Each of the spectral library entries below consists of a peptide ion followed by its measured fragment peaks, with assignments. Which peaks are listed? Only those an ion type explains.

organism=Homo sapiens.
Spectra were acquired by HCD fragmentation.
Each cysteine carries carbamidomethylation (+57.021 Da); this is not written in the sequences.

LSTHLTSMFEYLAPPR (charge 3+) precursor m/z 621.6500
110.072|6 = imm. H; 120.081|30 = imm. F; 136.076|51 = imm. Y;
173.128|7 = a2; 175.119|34 = y1; 185.115|3 = y3 2+;
201.123|2 = b2; 215.139|3 = internal-LT; 249.160|13 = internal-YL-CO;
255.144|4 = y2-NH3; 272.171|11 = y2; 277.118|12 = internal-FE;
277.153|6 = internal-YL; 351.213|9 = y3-H2O; 352.196|14 = y3-NH3;
369.224|62 = y3; 440.261|100 = y4; 552.310|4 = b5;
553.346|43 = y5; 699.378|3 = y6-NH3; 716.408|24 = y6;
845.448|6 = y7; 871.437|9 = b8; 1018.504|3 = b9;
1147.556|14 = b10
Assignment confidence: 0.99

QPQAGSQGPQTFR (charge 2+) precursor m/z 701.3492
120.082|4 = imm. F; 175.120|31 = y1; 208.109|90 = b2-H2O;
209.093|5 = b2-NH3; 226.119|7 = b2; 257.124|4 = internal-QAG;
322.188|16 = y2; 336.168|5 = b3-H2O; 337.152|100 = b3-NH3;
408.191|19 = b4-NH3; 423.236|13 = y3; 465.210|6 = b5-NH3;
579.793|3 = y11-H2O 2+; 648.348|24 = y5; 692.343|38 = prec-H2O 2+;
705.370|56 = y6; 737.323|5 = b8-NH3; 833.428|6 = y7;
920.462|11 = y8; 977.487|38 = y9; 1048.517|18 = y10;
1159.561|10 = y11-NH3; 1176.579|30 = y11
Assignment confidence: 0.99

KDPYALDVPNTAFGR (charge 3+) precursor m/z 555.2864
120.081|8 = imm. F; 157.133|26 = internal-AL-CO; 184.108|7 = internal-PN-CO;
185.128|19 = internal-AL; 212.103|29 = internal-PN; 229.117|11 = internal-LD;
232.140|8 = y2; 233.128|9 = internal-PY-CO; 244.128|11 = b2;
261.123|8 = internal-PY; 295.141|7 = internal-PNT-H2O; 300.156|9 = internal-ALD;
313.151|7 = internal-PNT; 332.160|13 = internal-PYA; 372.694|10 = y7-H2O 2+;
379.208|35 = y3; 381.698|17 = y7 2+; 450.246|32 = y4;
504.247|7 = b4; 551.293|40 = y5; 560.268|21 = internal-PYALD;
575.282|32 = b5; 647.327|12 = y6-H2O; 648.310|11 = y6-NH3;
665.335|32 = y6; 688.365|13 = b6; 744.376|18 = y7-H2O;
745.368|17 = b14 2+; 762.388|100 = y7; 803.391|77 = b7;
902.460|40 = b8
Assignment confidence: 0.99

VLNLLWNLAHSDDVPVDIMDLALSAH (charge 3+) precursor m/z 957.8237
110.071|36 = imm. H; 156.076|84 = y1; 169.132|59 = internal-VP-CO;
185.164|30 = a2; 197.127|27 = internal-VP; 200.138|12 = internal-LN-CO;
201.122|12 = internal-LS; 209.102|11 = y2-H2O; 213.158|21 = b2;
227.112|23 = y2; 228.133|21 = internal-LN; 312.153|100 = internal-DVP;
314.143|49 = y3; 327.201|41 = b3; 341.216|26 = internal-LNL;
360.156|9 = internal-DIM; 412.290|11 = a4; 425.236|20 = internal-PVDI;
427.227|36 = y4; 440.284|21 = b4; 455.149|14 = internal-HSDD;
498.264|27 = y5; 611.347|24 = y6; 641.323|16 = y12 2+;
671.303|14 = internal-PVDIMD; 726.374|26 = y7; 857.412|34 = y8;
970.496|14 = y9; 1085.524|35 = y10; 1281.639|26 = y12;
1491.750|19 = b13; 1590.820|20 = b14
Assignment confidence: 0.99

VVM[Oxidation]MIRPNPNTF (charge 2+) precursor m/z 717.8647
120.081|17 = imm. F; 166.086|19 = y1; 171.149|100 = a2;
199.144|64 = b2; 212.103|28 = internal-PN; 249.123|21 = y2-H2O;
267.133|33 = y2; 279.083|17 = internal-M[Oxidation]M; 313.149|19 = internal-PNT;
346.179|14 = b3; 460.217|15 = y4-H2O; 461.201|28 = y4-NH3;
477.218|15 = b4; 478.227|36 = y4; 548.270|15 = internal-M[Oxidation]MIR;
610.286|25 = y10-NH3 2+; 689.320|16 = y6; 746.405|39 = b6;
845.425|37 = y7; 893.501|24 = b8-CH4SO; 941.485|16 = y8-NH3;
957.501|65 = b8; 1089.544|15 = y9; 1168.598|19 = b10;
1172.588|33 = y10-CH4SO; 1219.557|15 = y10-NH3; 1236.579|32 = y10
Assignment confidence: 0.85
Could also be: VVMM[Oxidation]IRPNPNTF (confidence 0.15)

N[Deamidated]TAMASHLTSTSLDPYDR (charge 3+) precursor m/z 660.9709
136.076|4 = imm. Y; 175.119|12 = y1; 189.087|17 = a2;
199.071|18 = b2-H2O; 217.082|10 = b2; 270.108|17 = b3-H2O;
275.634|10 = y4 2+; 288.119|8 = b3; 296.135|4 = internal-ASH;
453.208|6 = y3; 533.235|4 = y4-NH3; 550.262|100 = y4;
665.289|22 = y5; 714.284|3 = b7; 778.371|9 = y6;
827.371|5 = b8; 847.396|4 = y15 2+; 865.403|13 = y7;
882.911|4 = y16 2+; 883.414|6 = y16 2+ 13C; 928.418|7 = b9;
966.450|4 = y8; 1053.483|7 = y9; 1154.531|11 = y10;
1185.522|4 = b12-H2O; 1267.616|5 = y11
Assignment confidence: 0.99